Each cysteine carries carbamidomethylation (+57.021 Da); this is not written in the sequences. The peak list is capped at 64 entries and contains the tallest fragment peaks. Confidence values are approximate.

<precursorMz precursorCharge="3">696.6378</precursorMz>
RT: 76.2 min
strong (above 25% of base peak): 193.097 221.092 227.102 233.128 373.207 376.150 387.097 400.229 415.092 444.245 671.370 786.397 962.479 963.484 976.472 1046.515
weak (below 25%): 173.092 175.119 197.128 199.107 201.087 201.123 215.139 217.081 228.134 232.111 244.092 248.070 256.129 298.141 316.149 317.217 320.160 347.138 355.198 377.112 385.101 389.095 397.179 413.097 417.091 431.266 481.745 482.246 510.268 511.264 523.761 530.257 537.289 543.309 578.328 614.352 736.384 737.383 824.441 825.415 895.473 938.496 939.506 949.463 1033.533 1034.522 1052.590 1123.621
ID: GYVSCVTDCPYDGAVAPEK, confident
Formula: C89H134N22O32S2 | Share of listed intensity explained: 41% | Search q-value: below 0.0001 | Order taken from the database: G1-Y2, S4-C9, P17-K19
Peak annotations:
* 193.097 = a2
* 221.092 = b2
* 228.134 = int GAV
* 244.092 = int DGA
* 298.141 = int APE
* 316.149 = int VTD
* 320.160 = b3
* 347.138 = int VSC
* 355.198 = y3-H2O
* 373.207 = y3
* 376.150 = int PYD
* 377.112 = int TDC
* 444.245 = y4
* 523.761 = y10 2+
* 543.309 = y5
* 614.352 = y6
* 671.370 = y7
* 786.397 = y8
* 949.463 = y9
* 1046.515 = y10

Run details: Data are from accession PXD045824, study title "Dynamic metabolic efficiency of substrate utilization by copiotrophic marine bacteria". Species listed for the study: Alteromonas macleodii and Ruegeria pomeroyi DSS-3. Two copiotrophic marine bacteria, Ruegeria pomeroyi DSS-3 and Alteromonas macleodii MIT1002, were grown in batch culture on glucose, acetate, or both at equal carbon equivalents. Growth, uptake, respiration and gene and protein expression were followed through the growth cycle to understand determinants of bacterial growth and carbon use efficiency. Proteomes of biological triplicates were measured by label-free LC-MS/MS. The proteins had been digested by trypsin. The experiment used Orbitrap Fusion as its mass spectrometer.